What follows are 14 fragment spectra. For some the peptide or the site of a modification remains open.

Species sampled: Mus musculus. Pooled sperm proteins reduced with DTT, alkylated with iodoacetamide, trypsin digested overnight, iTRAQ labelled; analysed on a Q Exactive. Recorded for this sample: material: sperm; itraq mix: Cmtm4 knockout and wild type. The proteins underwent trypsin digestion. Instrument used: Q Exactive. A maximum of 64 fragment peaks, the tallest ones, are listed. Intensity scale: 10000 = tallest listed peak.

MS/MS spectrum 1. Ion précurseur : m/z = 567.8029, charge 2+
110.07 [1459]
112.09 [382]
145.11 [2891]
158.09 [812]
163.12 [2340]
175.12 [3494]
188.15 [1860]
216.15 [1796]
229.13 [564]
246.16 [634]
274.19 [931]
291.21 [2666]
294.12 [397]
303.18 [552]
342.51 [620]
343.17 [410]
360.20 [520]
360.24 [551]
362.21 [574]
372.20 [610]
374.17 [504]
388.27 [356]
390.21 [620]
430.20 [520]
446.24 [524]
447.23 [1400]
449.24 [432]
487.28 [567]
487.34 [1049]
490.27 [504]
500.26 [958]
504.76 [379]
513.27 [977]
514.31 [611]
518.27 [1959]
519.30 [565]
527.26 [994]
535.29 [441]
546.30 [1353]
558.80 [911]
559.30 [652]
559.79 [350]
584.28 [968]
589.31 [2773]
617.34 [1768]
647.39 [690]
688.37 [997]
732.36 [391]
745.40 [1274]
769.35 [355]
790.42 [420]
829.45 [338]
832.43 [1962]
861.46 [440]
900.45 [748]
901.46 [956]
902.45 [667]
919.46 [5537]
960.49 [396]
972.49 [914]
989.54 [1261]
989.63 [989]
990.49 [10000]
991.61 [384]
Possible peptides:
1. [+144.1021]-ASSQAVSNAR [almost certain, 99%]
Cleavages seen: 9 of 9
From protein: Glyoxalase domain-containing protein 4 (Glod4, Q9CPV4)
Precursor neutral mass: 1133.591 Da
Stretches of unproven order: none
Peak identities: imm. R-NH3 (112.09) | cleaved tag (145.11) | y1-NH3 (158.09) | y1 (175.12) | a1 (188.15) | b1 (216.15) | y2-NH3 (229.13) | y2 (246.16) | b2 (303.18) | y3-NH3 (343.17) | y3 (360.20) | a3 (362.21) | b3-H2O (372.20) | internal SSQA (374.17) | b3 (390.21) | y4-NH3 (430.20) | y4 (447.23) | a4 (490.27) | b4-H2O (500.26) | b4 (518.27) | y5 (546.30) | b5 (589.31) | y6 (617.34) | b6 (688.37) | y7 (745.40) | y8 (832.43) | y9-H2O (901.46) | y9 (919.46) | b9 (960.49)

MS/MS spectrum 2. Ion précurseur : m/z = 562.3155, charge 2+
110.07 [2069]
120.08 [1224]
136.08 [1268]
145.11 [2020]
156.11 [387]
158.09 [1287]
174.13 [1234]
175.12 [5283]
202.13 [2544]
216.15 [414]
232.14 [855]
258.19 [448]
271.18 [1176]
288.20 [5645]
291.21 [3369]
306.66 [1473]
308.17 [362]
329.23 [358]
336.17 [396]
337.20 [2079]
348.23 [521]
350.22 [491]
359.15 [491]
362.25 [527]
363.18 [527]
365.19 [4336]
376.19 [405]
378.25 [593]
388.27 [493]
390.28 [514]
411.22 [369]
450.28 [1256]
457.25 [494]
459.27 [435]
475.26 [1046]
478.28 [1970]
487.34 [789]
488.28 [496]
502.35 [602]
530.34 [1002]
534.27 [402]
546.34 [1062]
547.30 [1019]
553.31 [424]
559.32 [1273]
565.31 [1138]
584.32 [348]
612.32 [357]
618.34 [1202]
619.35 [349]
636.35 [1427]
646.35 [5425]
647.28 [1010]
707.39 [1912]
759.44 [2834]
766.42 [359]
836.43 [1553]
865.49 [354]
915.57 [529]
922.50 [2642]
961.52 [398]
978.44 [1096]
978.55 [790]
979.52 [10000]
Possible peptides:
1. [+144.1021]-GYISAAELR [almost certain, 99%]
Cleavages seen: 8 of 8
Precursor neutral mass: 1122.616 Da
Stretches of unproven order: none
Peak identities: imm. Y (136.08) | cleaved tag (145.11) | y1-NH3 (158.09) | a1 (174.13) | y1 (175.12) | b1 (202.13) | y2-NH3 (271.18) | y2 (288.20) | a2 (337.20) | internal SAAE (359.15) | b2 (365.19) | a3 (450.28) | b3 (478.28) | y4 (488.28) | b4-H2O (547.30) | precursor-H2O++ (553.31) | y5 (559.32) | b4 (565.31) | b5-H2O (618.34) | b5 (636.35) | y6 (646.35) | b6 (707.39) | y7 (759.44) | b7 (836.43) | y8 (922.50)

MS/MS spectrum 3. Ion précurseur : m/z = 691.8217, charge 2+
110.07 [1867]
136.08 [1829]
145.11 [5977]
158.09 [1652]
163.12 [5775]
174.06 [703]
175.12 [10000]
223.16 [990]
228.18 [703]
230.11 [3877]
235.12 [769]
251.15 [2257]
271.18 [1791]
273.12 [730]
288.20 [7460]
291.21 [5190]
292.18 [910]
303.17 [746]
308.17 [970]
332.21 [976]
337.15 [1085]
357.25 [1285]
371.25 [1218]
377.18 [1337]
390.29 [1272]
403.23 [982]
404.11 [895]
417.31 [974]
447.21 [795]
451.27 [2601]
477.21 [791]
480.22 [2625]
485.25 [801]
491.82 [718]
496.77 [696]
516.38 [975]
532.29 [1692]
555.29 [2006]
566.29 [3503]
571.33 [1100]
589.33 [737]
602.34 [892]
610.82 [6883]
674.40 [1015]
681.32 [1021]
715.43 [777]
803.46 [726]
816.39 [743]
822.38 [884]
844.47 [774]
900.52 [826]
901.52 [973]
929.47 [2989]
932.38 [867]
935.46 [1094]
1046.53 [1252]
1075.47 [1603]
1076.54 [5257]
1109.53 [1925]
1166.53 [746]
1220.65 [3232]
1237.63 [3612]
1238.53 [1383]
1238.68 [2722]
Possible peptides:
1. [+144.1021]-YSGSYN[+0.9840]DYLR [almost certain, 99%]
Cleavages seen: 6 of 9
From protein: RNA-binding protein 14 (Rbm14, Q8C2Q3)
Precursor neutral mass: 1381.629 Da
Stretches of unproven order: S2-Y5
Peak identities: imm. Y (136.08) | cleaved tag (145.11) | y1-NH3 (158.09) | y1 (175.12) | y2-NH3 (271.18) | y2 (288.20) | b1 (308.17) | y3 (451.27) | y4 (566.29) | y5 (681.32) | b7 (932.38) | y9 (1075.47)

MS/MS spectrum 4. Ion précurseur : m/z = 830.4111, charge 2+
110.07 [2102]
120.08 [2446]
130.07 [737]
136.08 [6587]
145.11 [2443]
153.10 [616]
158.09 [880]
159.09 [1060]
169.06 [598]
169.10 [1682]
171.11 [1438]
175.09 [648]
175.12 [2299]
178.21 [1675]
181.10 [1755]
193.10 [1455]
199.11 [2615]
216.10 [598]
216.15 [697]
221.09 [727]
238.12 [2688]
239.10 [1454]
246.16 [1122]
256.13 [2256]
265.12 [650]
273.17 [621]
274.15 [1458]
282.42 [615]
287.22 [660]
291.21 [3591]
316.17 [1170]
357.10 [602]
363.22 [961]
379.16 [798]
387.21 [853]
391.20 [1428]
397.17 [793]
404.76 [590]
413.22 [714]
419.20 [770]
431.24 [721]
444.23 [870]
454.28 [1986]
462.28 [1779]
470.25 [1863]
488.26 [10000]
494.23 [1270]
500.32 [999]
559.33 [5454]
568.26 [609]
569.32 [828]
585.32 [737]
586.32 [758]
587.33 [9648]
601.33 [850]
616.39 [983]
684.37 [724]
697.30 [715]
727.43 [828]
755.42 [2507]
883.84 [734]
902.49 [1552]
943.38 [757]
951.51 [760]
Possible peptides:
1. [+144.1021]-AGGTGVPAFYTPTGYG [almost certain, 99%]
Cleavages seen: 10 of 15
From protein: Succinyl-CoA:3-ketoacid coenzyme A transferase 2A, mitochondrial (Oxct2a, Q9JJN4)
Precursor neutral mass: 1658.808 Da
Stretches of unproven order: G3-T4, P7-A8, Y10-T11, T13-G14, Y15-G16
Peak identities: imm. F (120.08) | imm. Y (136.08) | cleaved tag (145.11) | internal PA (169.10) | internal TP-CO (171.11) | internal TP-H2O (181.10) | internal TP (199.11) | internal GGT (216.10) | b1 (216.15) | y2-H2O (221.09) | internal PTG-H2O (238.12) | y2 (239.10) | internal PTG (256.13) | internal YT (265.12) | b2 (273.17) | internal PAF (316.17) | y4-H2O (379.16) | y4 (397.17) | b4-H2O (413.22) | internal PTGY (419.20) | b4 (431.24) | b5-H2O (470.25) | b5 (488.26) | y5 (494.23) | a6 (559.33) | b6-H2O (569.32) | b6 (587.33) | a8 (727.43) | b8 (755.42) | b9 (902.49)

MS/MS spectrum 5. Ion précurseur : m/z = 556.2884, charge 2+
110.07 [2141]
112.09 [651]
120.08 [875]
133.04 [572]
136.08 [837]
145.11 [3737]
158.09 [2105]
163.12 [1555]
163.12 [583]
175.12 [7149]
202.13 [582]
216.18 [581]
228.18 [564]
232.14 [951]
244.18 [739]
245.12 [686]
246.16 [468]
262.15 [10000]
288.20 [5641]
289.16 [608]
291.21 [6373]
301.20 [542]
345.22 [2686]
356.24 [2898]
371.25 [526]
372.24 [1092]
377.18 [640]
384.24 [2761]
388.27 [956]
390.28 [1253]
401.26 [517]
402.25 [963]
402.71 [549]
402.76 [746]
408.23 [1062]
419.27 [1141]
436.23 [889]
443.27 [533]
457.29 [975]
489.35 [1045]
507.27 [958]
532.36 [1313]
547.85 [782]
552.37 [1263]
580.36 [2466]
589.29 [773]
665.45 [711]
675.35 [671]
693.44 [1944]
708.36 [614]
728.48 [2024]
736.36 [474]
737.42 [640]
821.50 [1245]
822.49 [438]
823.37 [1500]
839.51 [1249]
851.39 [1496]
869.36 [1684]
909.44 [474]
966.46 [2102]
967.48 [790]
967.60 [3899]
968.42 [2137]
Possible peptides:
1. [+144.1021]-GSFASNDIR at M+1 [almost certain, 99%]
Cleavages seen: 6 of 8
From protein: Microsomal triglyceride transfer protein large subunit (Mttp, O08601)
Precursor neutral mass: 1110.562 Da (M+1 peak)
Stretches of unproven order: S5-D7
Peak identities: imm. R-NH3 (112.09) | imm. F (120.08) | cleaved tag (145.11) | y1-NH3 (158.09) | y1 (175.12) | b1 (202.13) | y2 (288.20) | b2 (289.16) | a3 (408.23) | b3 (436.23) | b4 (507.27) | y6 (675.35) | b7 (823.37) | y8 (909.44)

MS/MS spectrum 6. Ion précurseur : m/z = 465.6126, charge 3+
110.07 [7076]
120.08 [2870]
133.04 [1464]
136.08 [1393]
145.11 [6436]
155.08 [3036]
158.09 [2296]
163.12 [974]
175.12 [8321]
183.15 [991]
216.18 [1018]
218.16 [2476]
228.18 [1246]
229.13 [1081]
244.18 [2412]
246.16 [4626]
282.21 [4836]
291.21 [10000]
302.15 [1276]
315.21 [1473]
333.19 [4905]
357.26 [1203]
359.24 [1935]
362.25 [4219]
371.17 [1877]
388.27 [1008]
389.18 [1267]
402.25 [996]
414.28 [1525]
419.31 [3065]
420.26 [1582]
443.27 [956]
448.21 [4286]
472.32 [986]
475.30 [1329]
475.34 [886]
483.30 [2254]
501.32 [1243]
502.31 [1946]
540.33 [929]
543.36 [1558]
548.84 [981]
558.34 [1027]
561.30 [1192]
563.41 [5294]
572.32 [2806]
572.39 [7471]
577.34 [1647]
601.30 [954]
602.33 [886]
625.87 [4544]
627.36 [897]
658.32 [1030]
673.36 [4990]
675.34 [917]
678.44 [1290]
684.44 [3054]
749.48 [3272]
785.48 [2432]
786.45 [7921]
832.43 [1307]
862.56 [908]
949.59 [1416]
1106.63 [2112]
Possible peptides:
1. [+144.1021]-PGFSIADK[+144.1021]K[+144.1021] [highly likely, 90%]
Cleavages seen: 8 of 8
From protein: Large ribosomal subunit protein uL5 (Rpl11, Q9CXW4)
Precursor neutral mass: 1393.816 Da
Stretches of unproven order: none
Peak identities: imm. F (120.08) | cleaved tag (145.11) | y2++ (282.21) | y1 (291.21) | y6++ (475.30) | y7-NH3++ (540.33) | y7++ (548.84) | y2 (563.41) | y8++ (577.34) | y3 (678.44) | y4 (749.48) | b7 (832.43) | y5 (862.56) | y6 (949.59)

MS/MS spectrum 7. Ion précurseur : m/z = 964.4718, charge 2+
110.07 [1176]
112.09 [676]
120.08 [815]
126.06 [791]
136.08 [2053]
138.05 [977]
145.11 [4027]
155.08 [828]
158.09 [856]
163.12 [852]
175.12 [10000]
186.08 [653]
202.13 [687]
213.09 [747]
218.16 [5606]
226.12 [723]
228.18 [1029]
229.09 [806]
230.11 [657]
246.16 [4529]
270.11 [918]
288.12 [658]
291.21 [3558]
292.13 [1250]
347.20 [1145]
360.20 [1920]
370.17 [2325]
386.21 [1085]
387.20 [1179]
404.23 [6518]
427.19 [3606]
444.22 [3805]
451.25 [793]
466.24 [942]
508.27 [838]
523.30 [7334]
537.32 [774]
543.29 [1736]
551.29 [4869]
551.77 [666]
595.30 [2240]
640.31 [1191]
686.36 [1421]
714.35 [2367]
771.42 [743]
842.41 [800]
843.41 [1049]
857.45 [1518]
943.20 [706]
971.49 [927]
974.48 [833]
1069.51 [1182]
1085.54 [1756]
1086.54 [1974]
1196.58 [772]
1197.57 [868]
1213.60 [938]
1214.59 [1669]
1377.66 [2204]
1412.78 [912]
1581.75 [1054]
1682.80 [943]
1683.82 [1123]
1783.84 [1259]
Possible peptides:
1. [+144.1021]-TTGFYQN[+0.9840]NSLNVGPDR [about even, 50%]
2. [+144.1021]-TTGFYQNN[+0.9840]SLNVGPDR [less likely, 20%]
3. [+144.1021]-TTGFYQNNSLNVGPDR at M+1 [less likely, 15%]
4. [+144.1021]-TTGFYQ[+0.9840]NNSLNVGPDR [less likely, 15%]
From protein: Piercer of microtubule wall 2 protein (Pierce2, V9GXK1)
Precursor neutral mass: 1926.929 Da
Peak identities for the first candidate: imm. R-NH3 (112.09) | imm. F (120.08) | imm. Y (136.08) | cleaved tag (145.11) | internal GP (155.08) | y1-NH3 (158.09) | y1 (175.12) | internal PD (213.09) | a1 (218.16) | b1 (246.16) | internal GPD (270.11) | internal YQ (292.13) | b2 (347.20) | y3-NH3 (370.17) | b3-H2O (386.21) | y3 (387.20) | b3 (404.23) | y4-NH3 (427.19) | y4 (444.22) | a4 (523.30) | y5 (543.29) | b4 (551.29) | y6-NH3 (640.31) | a5 (686.36) | b5 (714.35) | b6 (842.41) | y8 (857.45) | y9 (971.49) | y10-NH3 (1069.51) | y10 (1086.54) | y11-H2O (1196.58) | y11-NH3 (1197.57) | y11 (1214.59) | y12 (1377.66) | y14 (1581.75) | y15 (1682.80)

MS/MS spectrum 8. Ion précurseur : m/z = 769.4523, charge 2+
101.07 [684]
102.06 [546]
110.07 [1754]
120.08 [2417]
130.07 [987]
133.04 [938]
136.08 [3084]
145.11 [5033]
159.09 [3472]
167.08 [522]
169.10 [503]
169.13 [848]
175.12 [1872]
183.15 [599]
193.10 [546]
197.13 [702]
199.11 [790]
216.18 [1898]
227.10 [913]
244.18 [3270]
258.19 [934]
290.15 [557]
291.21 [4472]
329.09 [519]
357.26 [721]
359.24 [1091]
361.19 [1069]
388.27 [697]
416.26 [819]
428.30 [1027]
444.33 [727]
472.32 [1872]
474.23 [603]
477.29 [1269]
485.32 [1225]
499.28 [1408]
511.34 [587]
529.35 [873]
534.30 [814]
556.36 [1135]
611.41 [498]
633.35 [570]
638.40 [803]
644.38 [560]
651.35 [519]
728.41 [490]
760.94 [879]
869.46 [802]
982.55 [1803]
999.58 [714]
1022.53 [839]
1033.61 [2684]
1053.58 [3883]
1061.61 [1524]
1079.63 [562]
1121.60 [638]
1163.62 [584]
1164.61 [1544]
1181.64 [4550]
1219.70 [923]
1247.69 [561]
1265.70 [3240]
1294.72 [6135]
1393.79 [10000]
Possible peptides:
1. [+144.1021]-VIQAIIQEWK[+144.1021] + a sodium ion in place of a proton (+21.982 Da) (site open) [highly likely, 90%]
From protein: Outer dynein arm-docking complex subunit 3 (ODAD3, Q8BSN3)
Precursor neutral mass: 1536.890 Da
Peak identities: imm. Q (101.07) | cleaved tag (145.11) | imm. W (159.09) | a1 (216.18) | b1 (244.18) | y1 (291.21) | b2 (357.26) | y2 (477.29) | b3 (485.32) | b4 (556.36) | precursor-NH3++ (760.94) | y5 (869.46) | y6 (982.55) | a8 (1033.61) | y7 (1053.58) | b8 (1061.61) | y8-H2O (1163.62) | y8-NH3 (1164.61) | y8 (1181.64) | a9 (1219.70) | b9 (1247.69) | y9 (1294.72)

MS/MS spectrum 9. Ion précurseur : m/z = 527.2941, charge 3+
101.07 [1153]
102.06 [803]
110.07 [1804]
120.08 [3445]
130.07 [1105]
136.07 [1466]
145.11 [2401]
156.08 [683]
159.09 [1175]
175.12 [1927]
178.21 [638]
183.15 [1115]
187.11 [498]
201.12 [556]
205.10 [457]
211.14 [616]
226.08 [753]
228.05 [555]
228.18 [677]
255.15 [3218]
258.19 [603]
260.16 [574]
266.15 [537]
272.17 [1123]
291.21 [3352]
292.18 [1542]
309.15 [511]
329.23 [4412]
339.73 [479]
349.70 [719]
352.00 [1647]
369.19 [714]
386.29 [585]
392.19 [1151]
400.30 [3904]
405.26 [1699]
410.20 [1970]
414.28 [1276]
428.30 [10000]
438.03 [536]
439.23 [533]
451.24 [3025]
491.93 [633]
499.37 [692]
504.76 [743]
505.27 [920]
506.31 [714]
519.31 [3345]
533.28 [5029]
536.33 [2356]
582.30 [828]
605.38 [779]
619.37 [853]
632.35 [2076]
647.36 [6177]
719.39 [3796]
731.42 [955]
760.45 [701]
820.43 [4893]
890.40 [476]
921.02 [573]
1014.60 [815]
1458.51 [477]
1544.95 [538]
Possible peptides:
1. [+144.1021]-FLNQLTSVFNPR [almost certain, 99%]
Cleavages seen: 10 of 11
From protein: E3 ubiquitin-protein ligase UBR4 (Ubr4, A2AN08)
Precursor neutral mass: 1578.860 Da
Stretches of unproven order: F9-N10
Peak identities: imm. Q (101.07) | imm. F (120.08) | cleaved tag (145.11) | y1 (175.12) | y2-NH3 (255.15) | y2 (272.17) | b1 (292.18) | y3-NH3 (369.19) | b2 (405.26) | b3 (519.31) | y4 (533.28) | a4 (619.37) | y5 (632.35) | b4 (647.36) | y6 (719.39) | b5 (760.45) | y7 (820.43)

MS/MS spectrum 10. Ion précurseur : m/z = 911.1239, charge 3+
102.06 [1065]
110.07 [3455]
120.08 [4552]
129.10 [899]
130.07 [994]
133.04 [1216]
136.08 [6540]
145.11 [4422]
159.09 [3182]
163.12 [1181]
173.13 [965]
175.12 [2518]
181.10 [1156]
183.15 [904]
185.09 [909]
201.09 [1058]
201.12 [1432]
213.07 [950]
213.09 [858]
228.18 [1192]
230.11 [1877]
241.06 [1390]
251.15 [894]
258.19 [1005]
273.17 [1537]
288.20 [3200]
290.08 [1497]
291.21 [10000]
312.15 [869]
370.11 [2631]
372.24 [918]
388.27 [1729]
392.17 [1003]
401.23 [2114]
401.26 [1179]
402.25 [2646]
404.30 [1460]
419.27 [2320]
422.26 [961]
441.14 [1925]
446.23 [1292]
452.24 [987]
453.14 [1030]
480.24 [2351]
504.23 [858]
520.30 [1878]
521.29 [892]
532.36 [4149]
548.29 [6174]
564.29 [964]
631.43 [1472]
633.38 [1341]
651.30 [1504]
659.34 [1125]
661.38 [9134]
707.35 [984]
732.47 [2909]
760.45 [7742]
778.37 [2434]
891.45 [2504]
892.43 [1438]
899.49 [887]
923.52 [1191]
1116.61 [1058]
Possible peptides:
1. [+144.1021]-QQFLVYC[+57.0215]EIDGSGN[+0.9840]GWTVLQK[+144.1021] [highly likely, 90%]
Cleavages seen: 11 of 20
From protein: Fibrinogen gamma chain (Fgg, Q8VCM7)
Precursor neutral mass: 2730.350 Da
Stretches of unproven order: C7-W16
Peak identities: imm. E (102.06) | imm. F (120.08) | imm. C(cam) (133.04) | imm. Y (136.08) | cleaved tag (145.11) | imm. W (159.09) | internal TV-CO (173.13) | internal TV (201.12) | b1 (273.17) | internal C[+57.0215]E (290.08) | y1 (291.21) | b2 (401.23) | y2-H2O (401.26) | y2-NH3 (402.25) | y2 (419.27) | internal YC[+57.0215]E (453.14) | a3 (520.30) | y3 (532.36) | b3 (548.29) | y4 (631.43) | a4 (633.38) | b4 (661.38) | y5 (732.47) | b5 (760.45) | b6 (923.52)

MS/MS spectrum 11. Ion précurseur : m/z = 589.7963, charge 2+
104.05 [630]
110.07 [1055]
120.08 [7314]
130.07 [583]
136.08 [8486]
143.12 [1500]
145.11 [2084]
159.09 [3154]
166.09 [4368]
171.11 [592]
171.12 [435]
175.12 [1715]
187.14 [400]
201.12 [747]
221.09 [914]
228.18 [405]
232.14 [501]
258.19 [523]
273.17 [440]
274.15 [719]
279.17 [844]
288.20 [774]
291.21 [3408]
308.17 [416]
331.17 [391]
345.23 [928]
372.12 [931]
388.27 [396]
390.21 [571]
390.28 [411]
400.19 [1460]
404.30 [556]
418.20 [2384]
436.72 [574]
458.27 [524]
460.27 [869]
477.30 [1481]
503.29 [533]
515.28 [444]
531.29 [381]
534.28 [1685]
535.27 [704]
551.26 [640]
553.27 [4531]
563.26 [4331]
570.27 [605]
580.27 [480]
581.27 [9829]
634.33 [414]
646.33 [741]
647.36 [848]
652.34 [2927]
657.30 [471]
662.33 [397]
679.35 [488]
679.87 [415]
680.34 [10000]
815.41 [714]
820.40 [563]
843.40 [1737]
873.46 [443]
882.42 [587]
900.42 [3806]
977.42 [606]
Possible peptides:
1. [+144.1021]-EGSYVYGLF [almost certain, 99%]
Cleavages seen: 8 of 8
From protein: Dynein axonemal heavy chain 17 (Dnah17, Q69Z23)
Precursor neutral mass: 1177.578 Da
Stretches of unproven order: none
Peak identities: imm. F (120.08) | imm. Y (136.08) | internal GL-CO (143.12) | cleaved tag (145.11) | y1 (166.09) | internal GL (171.11) | internal YG (221.09) | b1 (274.15) | y2 (279.17) | b2 (331.17) | a3 (390.21) | b3-H2O (400.19) | b3 (418.20) | a4 (553.27) | b4-H2O (563.26) | b4 (581.27) | a5 (652.34) | b5-H2O (662.33) | b5 (680.34) | a6 (815.41) | b6 (843.40) | b7-H2O (882.42) | b7 (900.42)

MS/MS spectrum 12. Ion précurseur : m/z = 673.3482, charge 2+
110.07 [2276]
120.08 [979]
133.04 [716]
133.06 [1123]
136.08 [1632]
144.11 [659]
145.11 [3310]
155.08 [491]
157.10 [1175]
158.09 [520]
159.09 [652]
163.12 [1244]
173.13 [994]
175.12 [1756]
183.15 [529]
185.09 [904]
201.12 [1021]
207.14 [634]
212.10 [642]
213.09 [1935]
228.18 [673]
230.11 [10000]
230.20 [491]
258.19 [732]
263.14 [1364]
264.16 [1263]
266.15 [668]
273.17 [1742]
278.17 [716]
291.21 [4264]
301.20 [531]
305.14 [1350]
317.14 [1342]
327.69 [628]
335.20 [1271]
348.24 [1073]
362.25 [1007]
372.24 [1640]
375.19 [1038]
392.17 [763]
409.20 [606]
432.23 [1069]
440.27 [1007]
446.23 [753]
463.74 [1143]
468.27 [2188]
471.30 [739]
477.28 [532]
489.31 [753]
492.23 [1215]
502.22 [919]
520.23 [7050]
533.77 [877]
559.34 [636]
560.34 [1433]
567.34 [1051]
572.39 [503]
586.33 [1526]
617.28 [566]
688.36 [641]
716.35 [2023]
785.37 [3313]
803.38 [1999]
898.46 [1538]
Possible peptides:
1. [+144.1021]-C[+57.0215]SQPVSILSPN [almost certain, 99%]
Cleavages seen: 9 of 10
From protein: Acrosin-binding protein (Acrbp, Q3V140)
Precursor neutral mass: 1344.682 Da
Stretches of unproven order: none
Peak identities: imm. C(cam) (133.04) | y1 (133.06) | cleaved tag (145.11) | y2-H2O (212.10) | y2-NH3 (213.09) | y2 (230.11) | b1 (305.14) | y3 (317.14) | b2 (392.17) | a3 (492.23) | b3-H2O (502.22) | b3 (520.23) | b4 (617.28) | b5 (716.35) | b6-H2O (785.37) | b6 (803.38) | b7-H2O (898.46)

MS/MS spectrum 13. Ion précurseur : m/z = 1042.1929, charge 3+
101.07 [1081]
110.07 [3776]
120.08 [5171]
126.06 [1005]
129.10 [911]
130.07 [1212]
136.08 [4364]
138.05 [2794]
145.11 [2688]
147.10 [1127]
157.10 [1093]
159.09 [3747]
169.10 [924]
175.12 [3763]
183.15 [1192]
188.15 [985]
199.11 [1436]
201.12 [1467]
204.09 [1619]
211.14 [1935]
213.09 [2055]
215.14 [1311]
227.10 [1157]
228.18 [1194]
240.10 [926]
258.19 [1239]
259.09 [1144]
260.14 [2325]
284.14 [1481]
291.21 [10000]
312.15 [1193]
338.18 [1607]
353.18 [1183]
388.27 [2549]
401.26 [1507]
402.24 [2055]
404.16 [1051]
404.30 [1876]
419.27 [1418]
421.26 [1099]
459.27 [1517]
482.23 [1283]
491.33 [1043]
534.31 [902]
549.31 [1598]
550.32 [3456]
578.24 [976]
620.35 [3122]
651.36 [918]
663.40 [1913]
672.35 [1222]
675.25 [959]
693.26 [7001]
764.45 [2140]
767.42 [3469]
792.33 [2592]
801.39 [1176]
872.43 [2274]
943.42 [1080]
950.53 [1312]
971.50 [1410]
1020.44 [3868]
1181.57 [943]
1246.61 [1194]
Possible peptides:
1. [+144.1021]-IYQAFYSEVFSPWQQQDNSGLSLK[+144.1021] at M+1 [more likely than not, 70%]
Precursor neutral mass: 3123.557 Da (M+1 peak)
Peak identities: imm. Q (101.07) | imm. F (120.08) | imm. Y (136.08) | cleaved tag (145.11) | imm. W (159.09) | b1 (258.19) | y1 (291.21) | y2 (404.30) | b2 (421.26) | y3 (491.33) | b3 (549.31) | b3 iso1 (550.32) | b4 (620.35) | y11-H2O++ (672.35) | b5 (767.42)

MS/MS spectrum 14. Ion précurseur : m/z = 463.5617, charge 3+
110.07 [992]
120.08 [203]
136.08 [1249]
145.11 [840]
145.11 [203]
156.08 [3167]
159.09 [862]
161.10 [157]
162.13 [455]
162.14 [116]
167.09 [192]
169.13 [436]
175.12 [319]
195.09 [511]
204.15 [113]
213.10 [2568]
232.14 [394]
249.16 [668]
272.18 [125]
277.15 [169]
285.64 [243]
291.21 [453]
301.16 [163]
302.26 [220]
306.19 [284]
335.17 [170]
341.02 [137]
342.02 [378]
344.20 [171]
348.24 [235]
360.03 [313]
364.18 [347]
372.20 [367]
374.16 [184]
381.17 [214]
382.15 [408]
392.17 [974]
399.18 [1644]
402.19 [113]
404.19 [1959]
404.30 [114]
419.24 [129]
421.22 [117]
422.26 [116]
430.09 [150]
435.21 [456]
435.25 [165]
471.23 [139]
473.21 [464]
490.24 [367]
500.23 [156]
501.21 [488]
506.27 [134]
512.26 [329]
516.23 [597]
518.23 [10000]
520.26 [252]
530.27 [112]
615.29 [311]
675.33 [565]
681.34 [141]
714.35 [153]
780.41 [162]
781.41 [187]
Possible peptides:
1. [+144.1021]-SGDNPVYIWGH [almost certain, 99%]
Cleavages seen: 9 of 10
From protein: Lysophosphatidylserine lipase ABHD12 (Abhd12, Q99LR1)
Precursor neutral mass: 1387.663 Da
Stretches of unproven order: G2-D3
Peak identities: imm. H (110.07) | imm. Y (136.08) | cleaved tag (145.11) | y1 (156.08) | imm. W (159.09) | y2-H2O (195.09) | a1 (204.15) | y2 (213.10) | b1 (232.14) | internal YI-CO (249.16) | internal YI (277.15) | y3-H2O (381.17) | y3 (399.18) | b3 (404.19) | a4 (490.24) | b4-H2O (500.23) | b4-NH3 (501.21) | y4 (512.26) | b4 (518.23) | internal YIWG (520.26) | b5 (615.29) | y5 (675.33) | b6 (714.35)